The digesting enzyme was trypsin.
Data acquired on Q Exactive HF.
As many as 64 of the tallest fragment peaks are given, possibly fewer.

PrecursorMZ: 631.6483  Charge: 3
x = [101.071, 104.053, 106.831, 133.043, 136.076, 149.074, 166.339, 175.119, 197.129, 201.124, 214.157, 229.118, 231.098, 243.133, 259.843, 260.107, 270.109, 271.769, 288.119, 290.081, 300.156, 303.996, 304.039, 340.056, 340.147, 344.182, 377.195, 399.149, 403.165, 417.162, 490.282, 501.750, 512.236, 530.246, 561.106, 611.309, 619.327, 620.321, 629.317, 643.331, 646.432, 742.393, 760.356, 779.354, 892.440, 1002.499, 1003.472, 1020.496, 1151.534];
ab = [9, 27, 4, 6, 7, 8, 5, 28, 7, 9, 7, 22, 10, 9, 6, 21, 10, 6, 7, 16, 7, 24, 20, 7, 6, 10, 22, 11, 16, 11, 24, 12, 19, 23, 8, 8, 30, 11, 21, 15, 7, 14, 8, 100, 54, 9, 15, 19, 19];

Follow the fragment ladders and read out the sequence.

Converting the precursor at m/z 631.6483 (3+) to neutral mass gives 1891.923 Da.

Start at 19.018 (water plus a proton) and follow the y series from the C-terminus:
y1 175.119: +156.101 = R
y3 377.195: +202.076 = a gap that fits A + M, or D + S, or T + T (order open)
y4 490.282: +113.087 = L/I
y5 619.327: +129.045 = E
y6 779.354: +160.027 = C(+57.02)
y7 892.440: +113.086 = L/I
y8 1020.496: +128.056 = Q
y9 1151.534: +131.038 = M
Interval from the last y ion to the full peptide (MH+): 741.40 = a gap, left open

We read the b series from the N-terminus, starting from a proton (1.007):
b2 229.118: +228.111 = a gap that fits D + L/I, or E + V, or M + P (order open)
b3 300.156: +71.038 = A
b5 530.246: +230.090 = a gap that fits E + T, or M + V (order open)
b6 643.331: +113.085 = L/I
b7 742.393: +99.062 = V

These singly charged ions give only part of the sequence: [228.111 Da]A[230.090 Da]LVMQLC(+57.02)EL[202.076 Da]R. Read L as L or I.

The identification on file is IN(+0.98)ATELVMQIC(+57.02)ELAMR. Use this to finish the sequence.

IN(+0.98) weighs 228.111, for the gap of 228.111.
TE weighs 230.090, for the gap of 230.090.
AM weighs 202.078, for the gap of 202.076.
The peptide's calculated mass is 1891.921 Da.

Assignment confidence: 98%
Fragment ions: 101.071 Imm-Q, 104.053 Imm-M, 133.043 Imm-C(cam), 175.119 y1, 201.124 a2, 229.118 b2, 231.098 TE internal, 243.133 EL internal, 260.107 MQ internal, 270.109 N(+0.98)AT-H2O internal, 288.119 N(+0.98)AT internal, 290.081 C(+57.02)E internal, 300.156 b3, 344.182 TEL internal, 377.195 y3, 403.165 IC(+57.02)E internal, 417.162 N(+0.98)ATE internal, 490.282 y4, 501.750 y8-H2O++, 512.236 b5-H2O, 530.246 b5, 619.327 y5, 643.331 b6, 742.393 b7, 779.354 y6, 892.440 y7, 1002.499 y8-H2O, 1003.472 y8-NH3, 1020.496 y8, 1151.534 y9